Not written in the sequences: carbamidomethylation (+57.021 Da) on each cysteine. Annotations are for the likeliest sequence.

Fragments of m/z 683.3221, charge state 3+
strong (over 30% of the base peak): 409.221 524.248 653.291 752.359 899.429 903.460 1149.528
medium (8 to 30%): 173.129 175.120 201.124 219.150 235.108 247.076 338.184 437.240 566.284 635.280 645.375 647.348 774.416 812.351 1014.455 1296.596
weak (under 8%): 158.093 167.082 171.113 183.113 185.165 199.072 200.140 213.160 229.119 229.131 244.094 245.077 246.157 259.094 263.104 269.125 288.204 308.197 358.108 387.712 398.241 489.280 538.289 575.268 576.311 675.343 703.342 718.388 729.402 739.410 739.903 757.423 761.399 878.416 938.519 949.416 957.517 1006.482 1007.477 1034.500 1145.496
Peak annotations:
  158.093 y1-NH3
  173.129 a2
  175.120 y1
  183.113 b2-H2O
  201.124 b2
  229.119 int VE
  229.131 y2-NH3
  235.108 int YA
  245.077 int ED
  246.157 y2
  247.076 int MD
  259.094 int EE
  263.104 int DF
  308.197 int PPL
  338.184 b3
  387.712 b7^2
  409.221 y3
  437.240 int PPLE
  524.248 y4
  566.284 int PPLEE
  575.268 b10^2
  635.280 y5-H2O
  645.375 b6
  653.291 y5
  752.359 y6
  774.416 b7
  899.429 y7
  903.460 b8
  1014.455 y8
  1034.500 b9
  1145.496 y9
  1149.528 b10
  1296.596 b11
Ranked matches:
#1 TVHPPLEEMDFVEDYAR (prob. 0.99)
Calculated monoisotopic mass: 2046.9357 Da; Error: +4.3 ppm; Measured neutral mass: 2046.944 Da; Order not shown by the fragments: T1-V2, P4-L6

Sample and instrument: The sample analysed here came from Methanococcus maripaludis. Peptides were produced with trypsin as the protease. Instrument used: Q Exactive. Fragmentation used: HCD.